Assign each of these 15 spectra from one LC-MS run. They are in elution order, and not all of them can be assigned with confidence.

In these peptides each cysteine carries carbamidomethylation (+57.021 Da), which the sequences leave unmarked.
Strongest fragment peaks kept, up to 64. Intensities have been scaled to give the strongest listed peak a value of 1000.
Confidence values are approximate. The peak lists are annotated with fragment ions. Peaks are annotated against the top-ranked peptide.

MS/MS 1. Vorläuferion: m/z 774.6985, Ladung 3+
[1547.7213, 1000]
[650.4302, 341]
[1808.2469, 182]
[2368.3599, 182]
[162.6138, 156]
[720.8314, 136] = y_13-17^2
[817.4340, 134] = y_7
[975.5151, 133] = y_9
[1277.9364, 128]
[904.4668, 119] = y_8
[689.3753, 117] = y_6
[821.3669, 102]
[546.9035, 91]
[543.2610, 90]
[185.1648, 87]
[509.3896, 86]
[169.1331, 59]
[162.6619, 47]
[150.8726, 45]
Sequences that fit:
1) KRS[Phospho]PTQSM[Oxidation]YTAASQAQIETK (confidence 35%)
2) KRSPTQS[Phospho]M[Oxidation]YTAASQAQIETK (confidence 10%)
3) KRSPT[Phospho]QSM[Oxidation]YTAASQAQIETK (confidence 5%)
4) none of these (confidence 50%)
Precursor neutral mass: 2321.074 Da

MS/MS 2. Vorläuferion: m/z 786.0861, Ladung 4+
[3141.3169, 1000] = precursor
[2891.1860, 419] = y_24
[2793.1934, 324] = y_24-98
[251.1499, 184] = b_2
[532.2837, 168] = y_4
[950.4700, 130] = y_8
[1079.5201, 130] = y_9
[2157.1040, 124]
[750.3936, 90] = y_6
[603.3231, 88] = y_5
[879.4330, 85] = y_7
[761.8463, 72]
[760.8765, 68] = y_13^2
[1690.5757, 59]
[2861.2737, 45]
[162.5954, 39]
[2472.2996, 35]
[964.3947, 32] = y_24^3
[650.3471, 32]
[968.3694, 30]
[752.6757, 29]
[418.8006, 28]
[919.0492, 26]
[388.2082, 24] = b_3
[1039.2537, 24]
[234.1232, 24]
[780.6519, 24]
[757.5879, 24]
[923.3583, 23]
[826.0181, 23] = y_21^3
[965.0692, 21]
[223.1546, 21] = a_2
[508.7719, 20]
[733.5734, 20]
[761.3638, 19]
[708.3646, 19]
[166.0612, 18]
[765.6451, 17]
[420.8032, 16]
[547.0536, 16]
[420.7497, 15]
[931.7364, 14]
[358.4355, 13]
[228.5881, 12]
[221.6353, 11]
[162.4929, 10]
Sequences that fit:
1) LHHYDERSDGES[Phospho]DSPEKEAEFAPYPR (confidence 40%)
2) LHHYDERS[Phospho]DGESDSPEKEAEFAPYPR (confidence 30%)
3) LHHYDERSDGESDS[Phospho]PEKEAEFAPYPR (confidence 10%)
4) LHHY[Phospho]DERSDGESDSPEKEAEFAPYPR (confidence 5%)
Precursor neutral mass: 3140.315 Da

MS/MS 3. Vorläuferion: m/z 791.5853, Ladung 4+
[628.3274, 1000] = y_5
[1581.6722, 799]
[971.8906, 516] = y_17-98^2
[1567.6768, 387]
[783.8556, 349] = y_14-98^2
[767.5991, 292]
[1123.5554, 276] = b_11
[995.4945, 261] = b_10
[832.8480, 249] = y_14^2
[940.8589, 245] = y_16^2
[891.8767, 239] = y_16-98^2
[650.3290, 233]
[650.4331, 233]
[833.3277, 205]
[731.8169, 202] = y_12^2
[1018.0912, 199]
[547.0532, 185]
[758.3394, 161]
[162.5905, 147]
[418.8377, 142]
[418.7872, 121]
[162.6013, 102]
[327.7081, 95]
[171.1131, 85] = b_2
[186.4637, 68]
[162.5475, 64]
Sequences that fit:
1) LGLAVM[Oxidation]HGEAQCSESDMADGRHS[Phospho]PPCVR (confidence 85%)
2) LGLAVM[Oxidation]HGEAQCSES[Phospho]DMADGRHSPPCVR (confidence 5%)
Modifications: oxidation on M6 and phosphorylation on S23 | Calculated mass: 3162.3141 Da | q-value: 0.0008 | Precursor neutral mass: 3162.312 Da

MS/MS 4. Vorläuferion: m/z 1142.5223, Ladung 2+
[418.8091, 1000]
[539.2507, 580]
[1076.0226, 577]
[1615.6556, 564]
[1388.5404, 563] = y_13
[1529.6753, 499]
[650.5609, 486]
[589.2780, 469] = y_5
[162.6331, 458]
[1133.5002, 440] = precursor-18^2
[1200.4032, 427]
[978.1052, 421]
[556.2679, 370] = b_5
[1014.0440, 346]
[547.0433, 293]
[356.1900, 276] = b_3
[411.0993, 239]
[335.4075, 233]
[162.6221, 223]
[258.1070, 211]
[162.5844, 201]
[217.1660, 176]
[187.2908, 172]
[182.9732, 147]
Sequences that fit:
1) QVQEAIGGISSSAQATS[Phospho]PTDEK (confidence 55%)
2) none of these (confidence 45%)
Precursor neutral mass: 2283.030 Da

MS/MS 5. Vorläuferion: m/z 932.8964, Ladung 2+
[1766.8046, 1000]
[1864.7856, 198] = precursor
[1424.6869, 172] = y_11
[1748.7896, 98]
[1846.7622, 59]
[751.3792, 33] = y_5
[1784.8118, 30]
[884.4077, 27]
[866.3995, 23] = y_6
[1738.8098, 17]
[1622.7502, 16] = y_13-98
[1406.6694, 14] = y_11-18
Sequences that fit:
1) GSES[Phospho]PNSFLDQEYRR (confidence 70%)
2) GS[Phospho]ESPNSFLDQEYRR (confidence 15%)
3) none of these (confidence 15%)
Precursor neutral mass: 1863.778 Da

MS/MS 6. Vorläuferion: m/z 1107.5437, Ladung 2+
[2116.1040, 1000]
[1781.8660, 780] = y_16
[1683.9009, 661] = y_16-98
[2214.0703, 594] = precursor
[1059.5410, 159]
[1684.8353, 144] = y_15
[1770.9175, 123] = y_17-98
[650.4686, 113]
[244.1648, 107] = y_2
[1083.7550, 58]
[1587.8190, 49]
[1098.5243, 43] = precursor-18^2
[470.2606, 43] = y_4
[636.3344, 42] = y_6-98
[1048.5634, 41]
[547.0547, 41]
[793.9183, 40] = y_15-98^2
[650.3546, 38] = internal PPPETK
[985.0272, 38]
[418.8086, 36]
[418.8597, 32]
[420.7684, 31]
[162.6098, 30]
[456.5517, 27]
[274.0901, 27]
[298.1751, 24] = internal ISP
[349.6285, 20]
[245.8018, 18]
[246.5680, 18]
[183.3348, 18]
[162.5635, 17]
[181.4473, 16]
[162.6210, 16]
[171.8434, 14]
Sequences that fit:
1) MTISPPPETKPTLSPS[Phospho]PEPK (confidence 55%)
2) MTISPPPETKPTLS[Phospho]PSPEPK (confidence 30%)
3) none of these (confidence 15%)
Precursor neutral mass: 2213.073 Da

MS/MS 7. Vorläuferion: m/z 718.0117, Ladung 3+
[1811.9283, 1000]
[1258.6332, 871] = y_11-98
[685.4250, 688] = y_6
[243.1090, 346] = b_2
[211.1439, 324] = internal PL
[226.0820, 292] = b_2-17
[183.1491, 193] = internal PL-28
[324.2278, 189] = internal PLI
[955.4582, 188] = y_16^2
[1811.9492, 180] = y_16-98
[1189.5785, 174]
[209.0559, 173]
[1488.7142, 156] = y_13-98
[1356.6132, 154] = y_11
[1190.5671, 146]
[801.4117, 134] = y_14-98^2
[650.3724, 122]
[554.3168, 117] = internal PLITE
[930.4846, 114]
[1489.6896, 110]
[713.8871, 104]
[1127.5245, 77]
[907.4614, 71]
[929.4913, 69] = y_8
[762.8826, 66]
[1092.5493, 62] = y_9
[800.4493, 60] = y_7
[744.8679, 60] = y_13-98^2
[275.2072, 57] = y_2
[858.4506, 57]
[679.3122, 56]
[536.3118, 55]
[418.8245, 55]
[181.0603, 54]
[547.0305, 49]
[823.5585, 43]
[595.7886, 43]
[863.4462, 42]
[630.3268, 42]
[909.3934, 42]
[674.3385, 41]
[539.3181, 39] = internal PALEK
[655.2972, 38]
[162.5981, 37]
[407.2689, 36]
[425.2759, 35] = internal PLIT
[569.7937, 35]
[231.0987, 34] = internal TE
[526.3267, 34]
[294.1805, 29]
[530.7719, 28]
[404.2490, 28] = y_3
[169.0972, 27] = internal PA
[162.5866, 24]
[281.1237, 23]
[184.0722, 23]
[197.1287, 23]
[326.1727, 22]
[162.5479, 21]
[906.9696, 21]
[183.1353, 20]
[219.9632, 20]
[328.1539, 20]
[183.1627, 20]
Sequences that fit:
1) NQPLITEPS[Phospho]YEDPALEKK (confidence 98%)
Modifications: phosphorylation on S9 | Calculated mass: 2151.0137 Da | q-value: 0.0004 | Precursor neutral mass: 2151.013 Da

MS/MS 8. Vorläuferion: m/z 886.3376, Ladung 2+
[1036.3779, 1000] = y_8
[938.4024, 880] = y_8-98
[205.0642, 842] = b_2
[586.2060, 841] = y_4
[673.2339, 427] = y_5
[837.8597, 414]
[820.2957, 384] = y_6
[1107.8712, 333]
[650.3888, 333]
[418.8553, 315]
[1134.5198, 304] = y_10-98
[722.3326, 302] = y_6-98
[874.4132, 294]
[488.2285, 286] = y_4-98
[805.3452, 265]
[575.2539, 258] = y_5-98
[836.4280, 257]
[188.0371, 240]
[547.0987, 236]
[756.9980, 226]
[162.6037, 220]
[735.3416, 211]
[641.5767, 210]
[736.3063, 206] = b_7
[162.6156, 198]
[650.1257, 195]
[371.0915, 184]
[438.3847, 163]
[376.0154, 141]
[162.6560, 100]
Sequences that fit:
1) GM[Oxidation]YDGPVSEFSPM[Oxidation]S[Phospho]R (confidence 90%)
Modifications: oxidation on M2, oxidation on M13 and phosphorylation on S14 | Calculated mass: 1770.6630 Da | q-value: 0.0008 | Precursor neutral mass: 1770.661 Da

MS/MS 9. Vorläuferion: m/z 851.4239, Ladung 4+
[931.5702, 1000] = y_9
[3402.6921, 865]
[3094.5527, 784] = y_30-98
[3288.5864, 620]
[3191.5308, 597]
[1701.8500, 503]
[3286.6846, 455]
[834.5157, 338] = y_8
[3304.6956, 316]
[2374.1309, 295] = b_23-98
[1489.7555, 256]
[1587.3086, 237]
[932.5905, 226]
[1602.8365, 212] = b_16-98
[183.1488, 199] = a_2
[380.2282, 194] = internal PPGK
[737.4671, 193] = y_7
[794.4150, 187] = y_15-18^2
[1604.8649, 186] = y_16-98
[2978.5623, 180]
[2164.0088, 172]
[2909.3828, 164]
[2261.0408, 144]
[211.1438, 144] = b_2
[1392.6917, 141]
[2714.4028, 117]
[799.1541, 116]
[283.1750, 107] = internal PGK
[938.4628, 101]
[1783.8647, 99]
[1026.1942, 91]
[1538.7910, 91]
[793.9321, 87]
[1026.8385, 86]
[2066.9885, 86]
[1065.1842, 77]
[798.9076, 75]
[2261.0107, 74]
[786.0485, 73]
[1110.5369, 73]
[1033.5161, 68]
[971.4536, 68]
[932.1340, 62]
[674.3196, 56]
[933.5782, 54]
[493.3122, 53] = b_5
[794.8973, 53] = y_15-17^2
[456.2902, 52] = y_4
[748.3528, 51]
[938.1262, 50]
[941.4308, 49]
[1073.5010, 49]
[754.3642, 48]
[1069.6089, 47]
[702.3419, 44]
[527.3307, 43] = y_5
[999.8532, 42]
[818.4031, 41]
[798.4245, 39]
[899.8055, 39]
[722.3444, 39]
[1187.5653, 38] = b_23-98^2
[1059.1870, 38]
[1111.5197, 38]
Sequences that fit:
1) LPPGKPSAGDVNRPFS[Phospho]PPVHSSS[Phospho]PPPLAPLAR (confidence 20%)
2) LPPGKPS[Phospho]AGDVNRPFSPPVHSSS[Phospho]PPPLAPLAR (confidence 15%)
3) LPPGKPSAGDVNRPFS[Phospho]PPVHS[Phospho]SSPPPLAPLAR (confidence 15%)
4) LPPGKPS[Phospho]AGDVNRPFSPPVHS[Phospho]SSPPPLAPLAR (confidence 15%)
5) none of these (confidence 35%)
Precursor neutral mass: 3401.666 Da

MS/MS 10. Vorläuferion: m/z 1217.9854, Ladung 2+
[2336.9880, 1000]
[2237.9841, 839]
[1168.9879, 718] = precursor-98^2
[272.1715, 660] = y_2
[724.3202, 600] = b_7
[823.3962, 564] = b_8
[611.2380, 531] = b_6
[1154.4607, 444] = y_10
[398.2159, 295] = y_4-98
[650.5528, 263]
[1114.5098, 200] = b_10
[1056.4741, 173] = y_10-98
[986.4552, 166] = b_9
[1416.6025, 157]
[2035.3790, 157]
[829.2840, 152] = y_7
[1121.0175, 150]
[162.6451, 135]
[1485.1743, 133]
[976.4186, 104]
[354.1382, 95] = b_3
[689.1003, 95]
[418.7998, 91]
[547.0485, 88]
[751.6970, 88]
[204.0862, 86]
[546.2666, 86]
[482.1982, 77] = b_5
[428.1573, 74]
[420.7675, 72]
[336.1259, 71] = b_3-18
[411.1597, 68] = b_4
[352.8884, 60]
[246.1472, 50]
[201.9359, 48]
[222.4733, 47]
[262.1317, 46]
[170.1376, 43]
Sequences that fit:
1) TDHGAEIVYQS[Phospho]PDISMDGS[Phospho]PR (confidence 99%)
Modifications: phosphorylation on S11 and phosphorylation on S19 | Calculated mass: 2433.9549 Da | Precursor neutral mass: 2433.956 Da

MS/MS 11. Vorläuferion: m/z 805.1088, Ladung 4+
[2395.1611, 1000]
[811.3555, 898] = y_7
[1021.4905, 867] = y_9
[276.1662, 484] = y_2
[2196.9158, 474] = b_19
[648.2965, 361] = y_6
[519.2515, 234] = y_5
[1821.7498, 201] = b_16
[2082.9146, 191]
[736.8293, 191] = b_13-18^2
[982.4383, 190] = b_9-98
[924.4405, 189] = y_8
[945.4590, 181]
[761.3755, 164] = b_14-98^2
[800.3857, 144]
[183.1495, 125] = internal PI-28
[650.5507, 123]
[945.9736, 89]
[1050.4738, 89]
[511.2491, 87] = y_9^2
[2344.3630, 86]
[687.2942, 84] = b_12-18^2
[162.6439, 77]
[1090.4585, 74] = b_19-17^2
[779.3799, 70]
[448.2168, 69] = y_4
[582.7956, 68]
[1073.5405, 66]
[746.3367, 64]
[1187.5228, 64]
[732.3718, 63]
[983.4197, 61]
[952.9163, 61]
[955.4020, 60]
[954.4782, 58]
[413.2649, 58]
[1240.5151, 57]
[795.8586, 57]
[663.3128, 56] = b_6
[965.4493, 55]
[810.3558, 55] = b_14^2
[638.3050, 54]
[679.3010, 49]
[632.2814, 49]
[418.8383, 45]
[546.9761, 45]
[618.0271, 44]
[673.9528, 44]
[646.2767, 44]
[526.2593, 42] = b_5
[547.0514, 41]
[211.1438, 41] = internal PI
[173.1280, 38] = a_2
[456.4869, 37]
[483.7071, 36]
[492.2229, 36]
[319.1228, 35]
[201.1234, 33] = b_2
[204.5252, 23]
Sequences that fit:
1) SLSHTHSYS[Phospho]PITVESDFNNPLYEAGDTR (confidence 55%)
2) SLSHTHSYSPIT[Phospho]VESDFNNPLYEAGDTR (confidence 25%)
3) SLSHTHS[Phospho]YSPITVESDFNNPLYEAGDTR (confidence 15%)
Precursor neutral mass: 3216.406 Da

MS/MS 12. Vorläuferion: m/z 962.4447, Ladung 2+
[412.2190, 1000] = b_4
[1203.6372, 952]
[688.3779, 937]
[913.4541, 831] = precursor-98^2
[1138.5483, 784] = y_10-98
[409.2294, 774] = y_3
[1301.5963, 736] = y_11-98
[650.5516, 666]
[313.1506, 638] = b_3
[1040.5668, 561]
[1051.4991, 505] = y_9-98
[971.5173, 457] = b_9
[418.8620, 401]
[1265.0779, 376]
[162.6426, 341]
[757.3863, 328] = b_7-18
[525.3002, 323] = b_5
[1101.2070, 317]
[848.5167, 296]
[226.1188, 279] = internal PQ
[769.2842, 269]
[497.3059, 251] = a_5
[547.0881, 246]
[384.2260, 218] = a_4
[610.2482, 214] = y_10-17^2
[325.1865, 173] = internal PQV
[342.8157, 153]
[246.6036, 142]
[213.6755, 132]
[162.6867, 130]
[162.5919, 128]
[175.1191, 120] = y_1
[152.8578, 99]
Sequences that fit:
1) SPQVLYSPVS[Phospho]PLS[Phospho]PHR (confidence 95%)
Modifications: phosphorylation on S10 and phosphorylation on S13 | Calculated mass: 1922.8693 Da | Precursor neutral mass: 1922.875 Da

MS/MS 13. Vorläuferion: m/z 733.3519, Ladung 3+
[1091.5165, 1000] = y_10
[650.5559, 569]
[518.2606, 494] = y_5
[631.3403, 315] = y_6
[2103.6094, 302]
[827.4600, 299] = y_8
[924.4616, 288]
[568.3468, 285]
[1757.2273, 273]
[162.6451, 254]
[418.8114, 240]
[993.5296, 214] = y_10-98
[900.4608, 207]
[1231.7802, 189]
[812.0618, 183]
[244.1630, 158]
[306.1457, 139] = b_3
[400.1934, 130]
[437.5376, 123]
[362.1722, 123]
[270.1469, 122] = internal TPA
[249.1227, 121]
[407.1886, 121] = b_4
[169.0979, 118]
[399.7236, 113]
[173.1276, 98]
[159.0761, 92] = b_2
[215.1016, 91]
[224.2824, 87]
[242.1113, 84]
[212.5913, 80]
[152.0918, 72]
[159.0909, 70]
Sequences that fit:
1) SAFTPATLSGSSPS[Phospho]PVLGQGEK (confidence 85%)
2) none of these (confidence 15%)
Modifications: phosphorylation on S14 | Calculated mass: 2197.0304 Da | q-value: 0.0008 | Precursor neutral mass: 2197.034 Da

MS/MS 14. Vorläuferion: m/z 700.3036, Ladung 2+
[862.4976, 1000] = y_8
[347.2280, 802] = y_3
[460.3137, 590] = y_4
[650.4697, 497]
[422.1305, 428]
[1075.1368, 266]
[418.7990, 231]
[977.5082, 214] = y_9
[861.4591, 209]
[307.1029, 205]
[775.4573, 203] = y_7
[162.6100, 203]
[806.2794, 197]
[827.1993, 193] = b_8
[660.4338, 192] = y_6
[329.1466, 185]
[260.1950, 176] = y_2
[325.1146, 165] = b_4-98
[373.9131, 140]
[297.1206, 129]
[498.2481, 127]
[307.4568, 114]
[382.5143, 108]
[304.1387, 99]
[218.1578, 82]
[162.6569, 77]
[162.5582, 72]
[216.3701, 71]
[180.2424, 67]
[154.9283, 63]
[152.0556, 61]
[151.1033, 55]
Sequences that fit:
1) [Gln->pyro-Glu]-QGSS[Phospho]DSDSILSLK (confidence 50%)
2) [Gln->pyro-Glu]-QGS[Phospho]SDSDSILSLK (confidence 45%)
Precursor neutral mass: 1398.593 Da

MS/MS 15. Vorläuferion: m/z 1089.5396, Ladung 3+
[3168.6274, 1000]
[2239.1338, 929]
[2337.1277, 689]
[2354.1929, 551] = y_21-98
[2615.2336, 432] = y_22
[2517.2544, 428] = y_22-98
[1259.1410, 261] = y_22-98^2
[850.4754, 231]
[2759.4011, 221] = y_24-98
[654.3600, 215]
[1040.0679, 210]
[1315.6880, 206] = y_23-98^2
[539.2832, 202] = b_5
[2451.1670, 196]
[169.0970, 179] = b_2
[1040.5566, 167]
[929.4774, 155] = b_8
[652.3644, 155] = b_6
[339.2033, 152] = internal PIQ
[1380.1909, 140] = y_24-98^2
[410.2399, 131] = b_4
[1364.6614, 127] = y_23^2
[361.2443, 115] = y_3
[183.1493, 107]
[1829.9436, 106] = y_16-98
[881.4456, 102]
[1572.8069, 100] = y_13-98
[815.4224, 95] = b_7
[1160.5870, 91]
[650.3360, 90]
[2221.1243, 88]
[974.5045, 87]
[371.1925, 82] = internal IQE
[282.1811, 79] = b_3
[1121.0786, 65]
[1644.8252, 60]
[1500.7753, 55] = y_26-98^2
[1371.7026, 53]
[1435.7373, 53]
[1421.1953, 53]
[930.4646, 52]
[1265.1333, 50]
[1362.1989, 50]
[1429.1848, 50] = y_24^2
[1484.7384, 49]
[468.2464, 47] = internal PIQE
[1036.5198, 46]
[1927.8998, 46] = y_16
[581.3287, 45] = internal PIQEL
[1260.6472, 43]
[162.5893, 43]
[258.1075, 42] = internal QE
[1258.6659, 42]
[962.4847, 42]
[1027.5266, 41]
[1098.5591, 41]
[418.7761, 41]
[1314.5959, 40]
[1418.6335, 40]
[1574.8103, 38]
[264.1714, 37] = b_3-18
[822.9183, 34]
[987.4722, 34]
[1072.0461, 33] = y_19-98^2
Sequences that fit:
1) APIQELYNPALESVASLDDLQRS[Phospho]WETLK (confidence 65%)
2) APIQELYNPALESVAS[Phospho]LDDLQRSWETLK (confidence 15%)
3) none of these (confidence 20%)
Precursor neutral mass: 3265.597 Da

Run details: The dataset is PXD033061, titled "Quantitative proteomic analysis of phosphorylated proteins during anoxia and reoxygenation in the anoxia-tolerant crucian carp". The origin of the sample is Carassius carassius. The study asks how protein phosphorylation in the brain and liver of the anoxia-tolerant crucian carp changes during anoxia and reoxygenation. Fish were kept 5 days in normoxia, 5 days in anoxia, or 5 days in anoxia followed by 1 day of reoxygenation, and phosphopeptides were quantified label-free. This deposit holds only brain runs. Experimental condition: material: brain; extract: phosphopeptides (TiO2 enrichment). For digestion, trypsin was used. Measured on Q Exactive.